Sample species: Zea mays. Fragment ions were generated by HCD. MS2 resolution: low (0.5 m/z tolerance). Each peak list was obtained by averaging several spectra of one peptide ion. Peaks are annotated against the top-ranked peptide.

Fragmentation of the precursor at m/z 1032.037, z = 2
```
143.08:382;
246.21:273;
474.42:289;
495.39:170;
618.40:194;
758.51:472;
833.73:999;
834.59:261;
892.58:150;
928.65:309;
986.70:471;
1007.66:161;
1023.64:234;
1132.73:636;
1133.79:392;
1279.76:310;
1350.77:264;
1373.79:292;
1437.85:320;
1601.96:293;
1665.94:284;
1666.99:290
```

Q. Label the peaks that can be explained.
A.
246.21  y2
474.42  y4
758.51  y7
928.65  y9
1132.73  y11
1279.76  y12
1350.77  y13
1437.85  y14
1665.94  y16
833.73  y16^2
495.39  b5
143.08  a2
1133.79  y11 13C
1666.99  y16 13C

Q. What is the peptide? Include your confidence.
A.
1. AVLNPMSAM(ox)FGGIVGQEVVK: very strong

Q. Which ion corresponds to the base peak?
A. What appears at m/z 833.73 is y16^2, namely the last 16 residues (PMSAMFGGIVGQEVVK), charge 2+.

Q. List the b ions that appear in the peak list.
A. b5.

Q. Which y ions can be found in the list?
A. y2, y4, y7, y9, y11, y12, y13, y14 and y16.